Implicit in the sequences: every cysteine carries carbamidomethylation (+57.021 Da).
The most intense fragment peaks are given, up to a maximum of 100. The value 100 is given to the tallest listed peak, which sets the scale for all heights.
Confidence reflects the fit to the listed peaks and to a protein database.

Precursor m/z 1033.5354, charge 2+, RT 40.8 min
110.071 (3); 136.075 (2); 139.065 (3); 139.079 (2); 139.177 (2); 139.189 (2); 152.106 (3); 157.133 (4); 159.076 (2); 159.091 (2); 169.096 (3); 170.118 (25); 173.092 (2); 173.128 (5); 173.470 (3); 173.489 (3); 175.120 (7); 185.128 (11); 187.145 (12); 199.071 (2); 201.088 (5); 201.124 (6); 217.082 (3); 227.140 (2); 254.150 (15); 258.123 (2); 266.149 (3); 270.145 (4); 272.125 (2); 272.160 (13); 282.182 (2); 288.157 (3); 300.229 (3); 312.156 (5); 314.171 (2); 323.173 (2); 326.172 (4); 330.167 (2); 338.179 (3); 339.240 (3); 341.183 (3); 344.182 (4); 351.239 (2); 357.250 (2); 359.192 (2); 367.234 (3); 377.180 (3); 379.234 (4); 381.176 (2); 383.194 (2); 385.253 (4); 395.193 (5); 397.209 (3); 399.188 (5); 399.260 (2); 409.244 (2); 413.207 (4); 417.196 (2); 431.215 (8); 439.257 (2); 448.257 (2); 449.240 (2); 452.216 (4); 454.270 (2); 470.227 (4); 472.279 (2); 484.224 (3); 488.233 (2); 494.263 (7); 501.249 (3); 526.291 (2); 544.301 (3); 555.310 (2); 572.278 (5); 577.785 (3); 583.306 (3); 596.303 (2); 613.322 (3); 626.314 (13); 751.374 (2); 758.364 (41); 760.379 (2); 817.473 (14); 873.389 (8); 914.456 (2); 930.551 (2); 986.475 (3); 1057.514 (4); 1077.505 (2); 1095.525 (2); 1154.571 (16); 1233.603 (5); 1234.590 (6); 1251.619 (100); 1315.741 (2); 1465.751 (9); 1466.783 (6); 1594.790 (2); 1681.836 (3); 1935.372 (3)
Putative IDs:
1) LASLSEK[hydroxyisobutyryl]PPAIDWAYYR, 90%
PTMs: hydroxyisobutyrylation on K7 | Mass error: +2.0 ppm | Share of listed intensity explained: 69% | From protein: ATP synthase peripheral stalk subunit d, mitochondrial (Atp5pd, Q9DCX2) | Taxon: Mus musculus
What each peak is:
175.120  y1
338.179  y2
501.249  y3
572.278  y4
758.364  y5
873.389  y6
986.475  y7
1057.514  y8
1154.571  y9
577.785  y9(2+)
1251.619  y10
626.314  y10(2+)
1465.751  y11
1594.790  y12
1681.836  y13
185.128  b2
272.160  b3
472.279  b5
484.224  y3-17
1233.603  y10-18
1234.590  y10-17
254.150  b3-18
367.234  b4-18
454.270  b5-18
583.306  b6-18
157.133  a2
159.076  internal-AS
169.096  internal-PA
173.128  internal-SL-28
199.071  internal-SE-18
201.124  internal-SL
217.082  internal-SE
258.123  internal-WA
266.149  internal-PPA
270.145  internal-SLS-18
282.182  internal-PAI
288.157  internal-SLS
312.156  internal-LSE-18
326.172  internal-EK[hydroxyisobutyryl]-18
330.167  internal-LSE
344.182  internal-EK[hydroxyisobutyryl]
359.192  internal-ASLS
379.234  internal-PPAI
397.209  internal-PAID
409.244  internal-K[hydroxyisobutyryl]PP
413.207  internal-SEK[hydroxyisobutyryl]-18
417.196  internal-SLSE
431.215  internal-SEK[hydroxyisobutyryl]
494.263  internal-PPAID
544.301  internal-LSEK[hydroxyisobutyryl]
136.075  immonium Y
159.091  immonium W

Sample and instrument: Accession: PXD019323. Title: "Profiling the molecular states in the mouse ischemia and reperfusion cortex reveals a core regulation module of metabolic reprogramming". The specimen is from Mus musculus. Digestion of the proteins employed trypsin. Instrument: Q Exactive Plus, HCD.